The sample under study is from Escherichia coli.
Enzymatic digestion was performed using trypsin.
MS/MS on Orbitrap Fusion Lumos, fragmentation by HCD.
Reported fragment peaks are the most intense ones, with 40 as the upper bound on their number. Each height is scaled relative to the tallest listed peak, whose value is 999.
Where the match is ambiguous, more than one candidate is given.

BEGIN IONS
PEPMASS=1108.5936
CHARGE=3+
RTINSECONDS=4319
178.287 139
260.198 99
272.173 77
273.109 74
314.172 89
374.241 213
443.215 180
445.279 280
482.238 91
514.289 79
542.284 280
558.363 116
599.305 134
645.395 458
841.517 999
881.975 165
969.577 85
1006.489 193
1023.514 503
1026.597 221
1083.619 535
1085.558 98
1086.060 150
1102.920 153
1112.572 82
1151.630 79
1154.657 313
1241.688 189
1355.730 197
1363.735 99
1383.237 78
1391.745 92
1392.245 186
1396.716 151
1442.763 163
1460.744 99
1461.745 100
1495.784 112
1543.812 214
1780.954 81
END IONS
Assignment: GIE(me)EVGPNNVPYIVATITSNSAGGQPVSLANLK
Confidence: 80%
What each peak is: 260.198 [y2 +LK]; 374.241 [y3 +N]; 445.279 [y4 +A]; 558.363 [y5 +L]; 645.395 [y6 +S]; 841.517 [y8 +PV]; 969.577 [y9 +Q]; 1026.597 [y10 +G]; 1083.619 [y11 +G]; 1154.657 [y12 +A]; 1241.688 [y13 +S]; 1355.730 [y14 +N]; 1442.763 [y15 +S]; 1543.812 [y16 +T]; 1391.745 [y28^2+]; 314.172 [b3 +GIE(me)]; 443.215 [b4 +E]; 542.284 [b5 +V]; 599.305 [b6 +G]; 1023.514 [b10]; 1396.716 [b13 +PYI]; 1495.784 [b14 +V]; 1780.954 [b17 +ATI]; 1383.237 [y28-NH3^2+]; 1006.489 [b10-NH3]; 514.289 [a5]; 1102.920 [parent-NH3^3+]; 273.109 [internal-E(me)E]; 1392.245 [y28^2+ isotope]